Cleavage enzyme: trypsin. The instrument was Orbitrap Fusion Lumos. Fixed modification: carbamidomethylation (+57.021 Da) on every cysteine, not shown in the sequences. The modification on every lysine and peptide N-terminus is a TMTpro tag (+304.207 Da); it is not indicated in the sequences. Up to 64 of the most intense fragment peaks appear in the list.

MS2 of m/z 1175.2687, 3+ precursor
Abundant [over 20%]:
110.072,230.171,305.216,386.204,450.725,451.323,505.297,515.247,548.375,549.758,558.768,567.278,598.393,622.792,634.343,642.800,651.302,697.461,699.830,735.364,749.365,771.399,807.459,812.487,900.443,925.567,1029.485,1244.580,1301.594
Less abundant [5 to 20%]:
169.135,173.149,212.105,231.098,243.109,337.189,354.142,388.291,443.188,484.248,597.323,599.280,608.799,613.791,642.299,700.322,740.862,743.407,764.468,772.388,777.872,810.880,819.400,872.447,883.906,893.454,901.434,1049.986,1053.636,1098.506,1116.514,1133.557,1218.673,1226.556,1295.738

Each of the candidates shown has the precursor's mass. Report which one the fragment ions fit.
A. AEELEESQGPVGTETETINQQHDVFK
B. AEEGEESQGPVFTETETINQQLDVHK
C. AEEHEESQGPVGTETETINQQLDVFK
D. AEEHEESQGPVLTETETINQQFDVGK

Choice C, AEEHEESQGPVGTETETINQQLDVFK. For the b and y ions, the match counts are 6 for A, 3 for B, 24 for C and 17 for D.

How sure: secure
Peak labels:
- y1 +K, 451.323
- y2 +F, 598.393
- y3 +V, 697.461
- y4 +D, 812.487
- y5 +L, 925.567
- y6 +Q, 1053.636
- y8 +NQ, 1295.738
- b2 +AE, 505.297
- b3 +E, 634.343
- b4 +H, 771.399
- b4(2+), 386.204
- b5 +E, 900.443
- b5(2+), 450.725
- b6 +E, 1029.485
- b6(2+), 515.247
- b7 +S, 1116.514
- b7(2+), 558.768
- b8 +Q, 1244.580
- b8(2+), 622.792
- b9 +G, 1301.594
- b9(2+), 651.302
- b10(2+) +P, 699.830
- b11(2+) +V, 749.365
- b12(2+) +G, 777.872
- b7-H2O, 1098.506
- b7-H2O(2+), 549.758
- b8-H2O, 1226.556
- b8-H2O(2+), 613.791
- b9-H2O(2+), 642.299
- b13-H2O(2+), 819.400
- b17-NH3(2+), 1049.986
- a4, 743.407
- a5, 872.447
- internal TE, 231.098
- internal NQ, 243.109
- H immonium, 110.072
- tag ion, 305.216
- b9-H2O(2+) iso1, 642.800